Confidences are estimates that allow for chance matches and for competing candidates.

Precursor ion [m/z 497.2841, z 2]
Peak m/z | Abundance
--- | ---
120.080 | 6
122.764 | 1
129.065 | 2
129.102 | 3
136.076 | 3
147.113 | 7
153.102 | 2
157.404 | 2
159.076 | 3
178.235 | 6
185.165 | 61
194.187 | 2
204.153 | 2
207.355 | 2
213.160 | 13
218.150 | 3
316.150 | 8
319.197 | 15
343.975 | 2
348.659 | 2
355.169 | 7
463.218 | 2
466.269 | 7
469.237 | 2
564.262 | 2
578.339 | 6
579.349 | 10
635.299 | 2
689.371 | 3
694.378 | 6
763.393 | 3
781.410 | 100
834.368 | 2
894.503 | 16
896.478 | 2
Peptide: VISDLFTAK
Certainty: high, 99%
Other contenders: none in contention
Chemical formula: C46H76N10O14
Matched intensity: 78%
Organism: Trichoplusia ni
Stretches of unproven order: V1-I2
Marked peaks: y7 781.410; a2 185.165; y3 319.197; b2 213.160; y5 579.349; internal ISD 316.150; y1 147.113; y4 466.269; F immonium 120.080; y6 694.378; y1-18 129.102; y7-18 763.393; y2 218.150; internal SDLF 463.218

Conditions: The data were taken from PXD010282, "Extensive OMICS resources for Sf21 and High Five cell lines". Organisms in this study: Spodoptera frugiperda and Trichoplusia ni. The sample: strain: High Five; material: cells; extract: tryptic peptides, high pH reversed-phase prefractionated; method: MaxQuant Andromeda peak list, HCD FTMS. The proteins underwent trypsin digestion. Charge deconvolution was applied to those fragments whose charge was readable.